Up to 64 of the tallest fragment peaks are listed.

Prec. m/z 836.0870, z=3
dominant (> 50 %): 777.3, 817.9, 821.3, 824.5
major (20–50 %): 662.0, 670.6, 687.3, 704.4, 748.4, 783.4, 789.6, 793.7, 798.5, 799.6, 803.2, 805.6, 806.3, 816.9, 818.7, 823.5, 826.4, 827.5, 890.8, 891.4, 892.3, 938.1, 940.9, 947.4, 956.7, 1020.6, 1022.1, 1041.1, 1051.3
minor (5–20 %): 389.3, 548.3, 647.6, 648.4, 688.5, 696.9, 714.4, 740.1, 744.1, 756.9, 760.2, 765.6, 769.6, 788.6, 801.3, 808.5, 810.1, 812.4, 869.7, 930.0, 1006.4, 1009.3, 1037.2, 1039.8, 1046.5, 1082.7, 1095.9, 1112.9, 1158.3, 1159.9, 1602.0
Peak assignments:
mz,ion
389.3,y3+ +TIR
648.4,y6+ +TSA
777.3,y7+ +E
1020.6,y9+ +DQ
826.4,y14++
670.6,b12++
744.1,b13++ +F
801.3,b14++ +D
930.0,b16++ +QE
Best match: NNGLLQTDQELLFDQETSATIR
Confidence: 90%
Elemental formula: C106H172N30O40
Theoretical neutral mass: 2505.2347 Da
Share of listed intensity explained: 16%
Bond coverage: 7 of 21
Order not shown by the fragments: N1-D8, Q9-L12, T17-A19, T20-R22

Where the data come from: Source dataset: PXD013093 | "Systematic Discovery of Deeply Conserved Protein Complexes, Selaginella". Organism of origin: Selaginella moellendorffii. Experimental condition: run type: fraction series; material: green tissue; extract: native protein extract, size exclusion chromatography; fraction: SEC fraction 40. Cleaved with trypsin. Instrument: Orbitrap Fusion Lumos. Fragment tolerance: 0.5 m/z.